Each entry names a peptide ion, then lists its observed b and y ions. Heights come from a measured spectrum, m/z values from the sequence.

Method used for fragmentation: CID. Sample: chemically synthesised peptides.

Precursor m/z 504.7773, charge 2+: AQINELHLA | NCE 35
[
200.103 | 50 <b2>
203.139 | 4 <y2>
227.145 | 3 <y4(2+)>
313.187 | 16 <b3>
340.198 | 20 <y3>
403.711 | 3 <b7(2+)>
405.229 | 6 <y7(2+)>
427.230 | 5 <b4>
453.282 | 20 <y4>
460.253 | 23 <b8(2+)>
469.259 | 12 <y8(2+)>
556.273 | 9 <b5>
582.325 | 16 <y5>
669.357 | 6 <b6>
696.367 | 59 <y6>
806.416 | 6 <b7>
809.452 | 100 <y7>
]

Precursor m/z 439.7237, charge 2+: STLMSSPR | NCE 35
[
175.119 | 12 <y1>
189.087 | 26 <b2>
272.172 | 11 <y2>
289.142 | 5 <y5(2+)>
302.171 | 30 <b3>
345.684 | 49 <y6(2+)>
359.204 | 36 <y3>
396.208 | 9 <y7(2+)>
433.212 | 22 <b4>
446.236 | 85 <y4>
520.244 | 19 <b5>
577.276 | 100 <y5>
607.276 | 5 <b6>
690.360 | 82 <y6>
704.328 | 10 <b7>
]

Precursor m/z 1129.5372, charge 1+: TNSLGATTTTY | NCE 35
[
544.273 | 14 <b6>
586.272 | 20 <y5>
645.320 | 40 <b7>
657.309 | 17 <y6>
714.330 | 54 <y7>
746.368 | 46 <b8>
827.415 | 46 <y8>
847.416 | 60 <b9>
914.447 | 74 <y9>
948.463 | 100 <b10>
1028.490 | 6 <y10>
]

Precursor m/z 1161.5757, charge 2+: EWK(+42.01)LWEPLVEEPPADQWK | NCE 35
[
461.251 | 3 <y3>
486.235 | 9 <b3>
576.278 | 4 <y4>
599.319 | 8 <b4>
656.333 | 1 <y11(2+)>
741.369 | 2 <b11(2+)>
744.367 | 4 <y6>
769.380 | 2 <y13(2+)>
785.398 | 15 <b5>
841.420 | 94 <y7>
862.420 | 1 <y14(2+)>
914.441 | 36 <b6>
918.962 | 1 <y15(2+)>
970.463 | 22 <y8>
995.483 | 1 <b16(2+)>
1004.015 | 12 <y16(2+)>
1011.493 | 1 <b7>
1088.523 | 2 <b17(2+)>
1097.054 | 1 <y17(2+)>
1099.505 | 40 <y9>
1124.578 | 8 <b8>
1198.574 | 14 <y10>
1223.646 | 20 <b9>
1311.658 | 2 <y11>
1352.688 | 13 <b10>
1408.711 | 100 <y12>
1481.731 | 33 <b11>
1537.753 | 34 <y13>
1723.833 | 17 <y14>
1746.874 | 2 <b14>
1836.917 | 7 <y15>
1861.901 | 2 <b15>
]

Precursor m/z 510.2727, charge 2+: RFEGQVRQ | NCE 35
[
147.076 | 7 <y1>
304.177 | 10 <b2>
402.246 | 3 <y3>
433.219 | 38 <b3>
437.238 | 100 <b7(2+)>
490.241 | 7 <b4>
587.326 | 48 <y5>
618.299 | 28 <b5>
716.369 | 17 <y6>
717.368 | 38 <b6>
863.437 | 24 <y7>
873.469 | 21 <b7>
]

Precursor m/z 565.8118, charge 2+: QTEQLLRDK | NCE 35
[
418.241 | 40 <y3>
492.759 | 100 <b8(2+)>
501.783 | 20 <y8(2+)>
531.325 | 60 <y4>
644.409 | 40 <y5>
772.468 | 40 <y6>
901.510 | 40 <y7>
984.511 | 40 <b8>
]

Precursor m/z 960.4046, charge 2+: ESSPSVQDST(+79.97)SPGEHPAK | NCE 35
[
315.203 | 15 <y3>
452.262 | 27 <y4>
488.199 | 1 <b5>
545.732 | 1 <y10(2+)>
581.304 | 1 <y5>
587.267 | 5 <b6>
638.326 | 7 <y6>
667.275 | 1 <y12(2+)>
715.326 | 6 <b7>
716.809 | 8 <y13(2+)>
735.378 | 100 <y7>
760.325 | 26 <y14(2+)>
808.851 | 91 <y15(2+)>
822.410 | 64 <y8>
830.353 | 19 <b8>
852.367 | 42 <y16(2+)>
887.352 | 10 <b17(2+)>
895.883 | 11 <y17(2+)>
917.385 | 6 <b9>
1003.424 | 6 <y9>
1090.456 | 27 <y10>
1098.399 | 3 <b10>
1185.431 | 3 <b11>
1205.483 | 16 <y11>
1333.542 | 3 <y12>
1432.610 | 3 <y13>
1468.547 | 3 <b14>
1519.642 | 1 <y14>
1605.606 | 7 <b15>
]

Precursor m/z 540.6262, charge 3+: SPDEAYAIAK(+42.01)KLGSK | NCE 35
[
185.092 | 5 <b2>
291.166 | 2 <y3>
300.119 | 4 <b3>
351.729 | 5 <y6(2+)>
387.248 | 5 <y7(2+)>
404.250 | 3 <y4>
429.162 | 4 <b4>
443.790 | 6 <y8(2+)>
479.308 | 9 <y9(2+)>
500.199 | 2 <b5>
532.345 | 4 <y5>
560.840 | 11 <y10(2+)>
596.358 | 24 <y11(2+)>
660.880 | 27 <y12(2+)>
663.262 | 2 <b6>
702.451 | 6 <y6>
718.393 | 100 <y13(2+)>
734.299 | 5 <b7>
737.383 | 1 <b14(2+)>
766.920 | 13 <y14(2+)>
773.488 | 7 <y7>
847.383 | 3 <b8>
886.572 | 2 <y8>
918.420 | 1 <b9>
957.609 | 1 <y9>
]

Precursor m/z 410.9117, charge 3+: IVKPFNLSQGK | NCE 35
[
204.134 | 9 <y2>
213.160 | 14 <b2>
266.658 | 3 <y5(2+)>
332.193 | 11 <y3>
350.213 | 5 <b6(2+)>
397.214 | 2 <y7(2+)>
419.225 | 16 <y4>
445.740 | 33 <y8(2+)>
509.788 | 100 <y9(2+)>
514.300 | 1 <b9(2+)>
532.309 | 9 <y5>
542.811 | 1 <b10(2+)>
559.322 | 64 <y10(2+)>
585.376 | 1 <b5>
646.352 | 1 <y6>
699.419 | 3 <b6>
890.473 | 4 <y8>
]

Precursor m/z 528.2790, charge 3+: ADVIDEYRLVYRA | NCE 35
[
187.071 | 6 <b2>
286.140 | 16 <b3>
311.190 | 1 <y5(2+)>
389.240 | 3 <y6(2+)>
399.224 | 7 <b4>
409.219 | 9 <y3>
470.772 | 11 <y7(2+)>
481.733 | 5 <b8(2+)>
508.288 | 8 <y4>
514.251 | 8 <b5>
535.293 | 7 <y8(2+)>
538.275 | 3 <b9(2+)>
587.809 | 6 <b10(2+)>
592.807 | 77 <y9(2+)>
621.372 | 6 <y5>
643.293 | 2 <b6>
649.349 | 72 <y10(2+)>
698.883 | 100 <y11(2+)>
747.391 | 2 <b12(2+)>
756.396 | 10 <y12(2+)>
]

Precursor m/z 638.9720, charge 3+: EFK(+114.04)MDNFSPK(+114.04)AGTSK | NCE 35
[
234.145 | 4 <y2>
277.118 | 4 <b2>
335.193 | 2 <y3>
353.198 | 2 <y6(2+)>
392.214 | 14 <y4>
401.725 | 100 <y7(2+)>
440.187 | 2 <b6(2+)>
445.241 | 56 <y8(2+)>
463.251 | 11 <y5>
513.721 | 1 <b7(2+)>
518.775 | 9 <y9(2+)>
519.256 | 18 <b3>
557.237 | 24 <b8(2+)>
575.796 | 19 <y10(2+)>
605.763 | 2 <b9(2+)>
633.310 | 9 <y11(2+)>
698.830 | 32 <y12(2+)>
705.389 | 5 <y6>
726.832 | 2 <b10(2+)>
765.324 | 3 <b5>
802.442 | 87 <y7>
819.899 | 24 <y13(2+)>
879.367 | 2 <b6>
884.902 | 5 <b14(2+)>
889.474 | 26 <y8>
893.433 | 10 <y14(2+)>
1026.435 | 3 <b7>
1113.467 | 4 <b8>
]